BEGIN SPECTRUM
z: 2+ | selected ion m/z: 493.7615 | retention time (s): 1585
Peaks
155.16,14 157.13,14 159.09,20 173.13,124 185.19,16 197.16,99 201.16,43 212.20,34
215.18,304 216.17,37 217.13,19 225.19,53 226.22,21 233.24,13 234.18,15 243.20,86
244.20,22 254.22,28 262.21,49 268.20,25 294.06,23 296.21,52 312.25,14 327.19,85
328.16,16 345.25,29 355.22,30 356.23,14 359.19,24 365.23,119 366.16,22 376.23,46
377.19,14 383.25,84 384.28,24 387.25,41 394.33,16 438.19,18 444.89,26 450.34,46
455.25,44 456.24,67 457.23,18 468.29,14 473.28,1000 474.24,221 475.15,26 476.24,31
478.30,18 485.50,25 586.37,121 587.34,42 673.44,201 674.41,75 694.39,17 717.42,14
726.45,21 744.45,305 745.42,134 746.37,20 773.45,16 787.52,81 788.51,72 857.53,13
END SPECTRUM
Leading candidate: ELASIPNDK
Confidence in the match: 99%
Mods: none
Formula: C42H71N11O16
Calculated monoisotopic mass: 985.5080 Da
Backbone bonds with an ion: 6 of 8
Order not fixed by the main ion series: E1-L2, D8-K9
Peak identities: y2 at 262.21, y3 at 376.23, y4 at 473.28, y5 at 586.37, y6 at 673.44, y7 at 744.45, b2 at 243.20, y3-NH3 at 359.19, y4-H2O at 455.25, y4-NH3 at 456.24, y7-H2O at 726.45, b2-H2O at 225.19, b3-H2O at 296.21, b4-H2O at 383.25, a2 at 215.18, y3 isotope at 377.19, b4-H2O isotope at 384.28, y4-NH3 isotope at 457.23, y4 isotope at 474.24, y5 isotope at 587.34, y6 isotope at 674.41, y7 isotope at 745.42

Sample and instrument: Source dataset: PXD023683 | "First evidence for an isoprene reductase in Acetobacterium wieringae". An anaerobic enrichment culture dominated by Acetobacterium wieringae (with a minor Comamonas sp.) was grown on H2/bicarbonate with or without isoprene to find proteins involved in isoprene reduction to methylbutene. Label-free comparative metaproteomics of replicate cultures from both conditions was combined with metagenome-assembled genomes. Sample details: organism: enrichment culture (Acetobacterium wieringae and Comamonas sp.); material: cells; medium: H2/bicarbonate minimal medium; treatment: no isoprene; time: 10 days. Cleaved with trypsin. Tandem mass spectra were obtained on Orbitrap Fusion Lumos by means of HCD fragmentation. Fragment tolerance: 0.5 m/z.